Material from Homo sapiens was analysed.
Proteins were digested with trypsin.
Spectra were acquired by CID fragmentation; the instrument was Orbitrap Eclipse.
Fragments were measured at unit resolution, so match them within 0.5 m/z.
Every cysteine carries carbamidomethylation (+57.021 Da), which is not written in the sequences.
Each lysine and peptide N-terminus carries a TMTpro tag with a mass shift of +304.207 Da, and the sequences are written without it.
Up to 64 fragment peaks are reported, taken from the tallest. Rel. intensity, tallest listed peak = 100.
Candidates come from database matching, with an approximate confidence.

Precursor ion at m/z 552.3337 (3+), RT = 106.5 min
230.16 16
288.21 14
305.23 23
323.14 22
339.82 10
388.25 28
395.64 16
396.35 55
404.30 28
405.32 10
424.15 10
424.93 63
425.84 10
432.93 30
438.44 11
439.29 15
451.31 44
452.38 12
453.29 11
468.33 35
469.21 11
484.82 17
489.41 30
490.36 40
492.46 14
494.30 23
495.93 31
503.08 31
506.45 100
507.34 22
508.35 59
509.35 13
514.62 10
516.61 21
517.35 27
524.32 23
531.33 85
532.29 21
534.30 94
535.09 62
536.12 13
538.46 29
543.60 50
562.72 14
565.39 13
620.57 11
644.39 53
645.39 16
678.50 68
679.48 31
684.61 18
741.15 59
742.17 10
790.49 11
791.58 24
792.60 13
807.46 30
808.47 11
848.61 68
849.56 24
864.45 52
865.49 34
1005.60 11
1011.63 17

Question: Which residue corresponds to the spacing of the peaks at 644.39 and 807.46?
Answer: The residue mass of tyrosine (Y) is 163.06, which matches the gap of 163.07.

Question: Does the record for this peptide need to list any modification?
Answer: No modification to report.

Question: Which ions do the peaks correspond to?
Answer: 288.21 (y2 +LR) | 531.33 (y4 +DQ) | 644.39 (y5 +L) | 807.46 (y6 +Y) | 404.30 (y6++) | 864.45 (y7 +G) | 432.93 (y7++) | 489.41 (y8++ +L) | 565.39 (b2 +FI) | 678.50 (b3 +L) | 791.58 (b4 +L) | 848.61 (b5 +G) | 424.93 (b5++) | 1011.63 (b6 +Y) | 506.45 (b6++) | 620.57 (b8++ +LD) | 684.61 (b9++ +Q) | 741.15 (b10++ +L) | 532.29 (y4 iso1) | 645.39 (y5 iso1) | 679.48 (b3 iso1) | 792.60 (b4 iso1) | 808.47 (y6 iso1) | 849.56 (b5 iso1) | 865.49 (y7 iso1)

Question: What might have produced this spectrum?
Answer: FILLGYLDQLR
Confidence: very high, 99%

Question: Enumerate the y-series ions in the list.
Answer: y2, y4, y5, y6, y7 and y8.

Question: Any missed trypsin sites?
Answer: It has none.

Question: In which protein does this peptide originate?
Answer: DnaJ homolog subfamily C member 16 (DNAJC16, Q9Y2G8), residues 476 to 486.